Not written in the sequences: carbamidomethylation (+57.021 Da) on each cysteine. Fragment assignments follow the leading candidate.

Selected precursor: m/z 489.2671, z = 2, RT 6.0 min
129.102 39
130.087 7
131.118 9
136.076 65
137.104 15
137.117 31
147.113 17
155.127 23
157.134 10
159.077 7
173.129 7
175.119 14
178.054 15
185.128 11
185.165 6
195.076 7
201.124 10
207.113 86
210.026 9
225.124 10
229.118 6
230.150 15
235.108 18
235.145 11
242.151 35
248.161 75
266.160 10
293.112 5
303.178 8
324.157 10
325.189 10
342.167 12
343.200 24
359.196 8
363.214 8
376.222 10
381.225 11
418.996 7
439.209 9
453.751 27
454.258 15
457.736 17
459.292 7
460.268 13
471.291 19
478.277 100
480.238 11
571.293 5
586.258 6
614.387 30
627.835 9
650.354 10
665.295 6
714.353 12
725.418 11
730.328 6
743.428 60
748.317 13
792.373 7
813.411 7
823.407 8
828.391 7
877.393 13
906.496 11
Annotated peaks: 155.127 = y_1 +K(+8.01), 381.225 = y_3 +PE, 478.277 = y_4 +P, 614.387 = y_5 +K(+8.01), 743.428 = y_6 +E, 906.496 = y_7 +Y, 453.751 = y_7(2+), 235.108 = b_2 +AY, 823.407 = b_7, 137.117 = y_1-H2O, 266.160 = y_2-H2O, 363.214 = y_3-H2O, 460.268 = y_4-H2O, 725.418 = y_6-H2O, 207.113 = a_2, 293.112 = int(YE), 324.157 = int(PPE), 136.076 = Imm-Y
Suggested sequence: AYEK(+8.01)PPEK(+8.01) (prob. 99%)
Modified residues: a heavy SILAC label on K4 and a heavy SILAC label on K8
Precursor mass error: -0.4 ppm
Matched intensity: 47%
Bonds covered: 6 of 7
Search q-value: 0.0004
Protein match: Interleukin enhancer-binding factor 2 (ILF2, Q12905)
Observed mass: 976.520 Da
Stretches of unproven order: P6-E7

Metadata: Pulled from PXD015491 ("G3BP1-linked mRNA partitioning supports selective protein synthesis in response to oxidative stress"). Organism of origin: Homo sapiens. Sample details: strain: PC-3; material: cells; extract: streptavidin pull-down of APEX-biotinylated proteins; silac mix: light empty-vector APEX control and heavy APEX-G3BP1. The proteins were cleaved with trypsin. Measured on Orbitrap Fusion Lumos (HCD).